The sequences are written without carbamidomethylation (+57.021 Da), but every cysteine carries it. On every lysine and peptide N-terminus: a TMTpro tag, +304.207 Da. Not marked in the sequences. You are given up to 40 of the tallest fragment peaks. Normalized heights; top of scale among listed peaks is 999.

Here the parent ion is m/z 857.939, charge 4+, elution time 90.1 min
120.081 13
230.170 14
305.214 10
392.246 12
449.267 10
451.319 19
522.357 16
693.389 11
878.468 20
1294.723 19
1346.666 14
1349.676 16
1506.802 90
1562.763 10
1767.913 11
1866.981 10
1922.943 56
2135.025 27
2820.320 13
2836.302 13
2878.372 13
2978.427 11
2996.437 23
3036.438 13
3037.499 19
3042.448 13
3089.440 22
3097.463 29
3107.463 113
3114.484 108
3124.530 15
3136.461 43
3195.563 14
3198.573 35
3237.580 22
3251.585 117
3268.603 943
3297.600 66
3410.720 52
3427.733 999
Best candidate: no confident match
Measured neutral mass: 3427.727 Da

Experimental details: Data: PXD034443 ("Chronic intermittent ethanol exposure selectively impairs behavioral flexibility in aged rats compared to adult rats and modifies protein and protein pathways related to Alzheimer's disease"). Species sampled: Rattus norvegicus. The protein sample was treated with trypsin for digestion. Mass spectrometer used: Q Exactive HF.